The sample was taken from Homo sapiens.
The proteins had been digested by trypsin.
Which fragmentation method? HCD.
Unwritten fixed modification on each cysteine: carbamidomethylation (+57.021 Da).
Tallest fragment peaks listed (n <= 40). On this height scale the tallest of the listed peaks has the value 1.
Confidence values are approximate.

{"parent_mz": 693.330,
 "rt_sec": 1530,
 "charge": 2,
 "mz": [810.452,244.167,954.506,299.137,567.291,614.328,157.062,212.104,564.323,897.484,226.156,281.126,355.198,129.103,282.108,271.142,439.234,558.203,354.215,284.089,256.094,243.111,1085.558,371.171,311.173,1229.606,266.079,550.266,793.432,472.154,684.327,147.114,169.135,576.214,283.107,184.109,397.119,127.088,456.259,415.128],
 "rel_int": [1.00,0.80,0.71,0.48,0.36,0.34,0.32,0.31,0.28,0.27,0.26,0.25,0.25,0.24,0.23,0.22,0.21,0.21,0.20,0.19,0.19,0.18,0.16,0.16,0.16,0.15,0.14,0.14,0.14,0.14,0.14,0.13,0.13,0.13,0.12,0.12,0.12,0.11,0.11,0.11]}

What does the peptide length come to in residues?
13 residues in total.

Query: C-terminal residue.
Lysine, K.

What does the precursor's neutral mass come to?
1384.645 Da, i.e. (m/z − 1.00728) × 2.

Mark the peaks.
{"147.11": "y1 +K", "244.17": "y2 +P", "614.33": "y5 +NQQ", "810.45": "y7 +PV", "897.48": "y8 +S", "954.51": "y9 +G", "1085.56": "y10 +M", "1229.61": "y12 +GS", "157.06": "b1 +(ac)-N", "576.21": "b6", "129.10": "y1-H2O", "226.16": "y2-H2O", "354.22": "y3-H2O", "355.20": "y3-NH3", "793.43": "y7-NH3", "283.11": "b3-H2O", "284.09": "b3-NH3", "415.13": "b4-NH3", "472.15": "b5-NH3", "558.20": "b6-H2O", "684.33": "p-H2O²⁺", "243.11": "internal NQ", "311.17": "internal PVN", "371.17": "internal NQQ", "439.23": "internal PVNQ", "567.29": "internal PVNQQ"}

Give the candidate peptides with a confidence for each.
1. (ac)-NGSMGSPVNQQPK (prob. 99%)

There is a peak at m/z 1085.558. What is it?
The ion y10 accounts for m/z 1085.558: the last 10 residues (MGSPVNQQPK), charge 1+.

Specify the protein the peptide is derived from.
Protein FAM219A (FAM219A, Q8IW50), residues 67 to 79.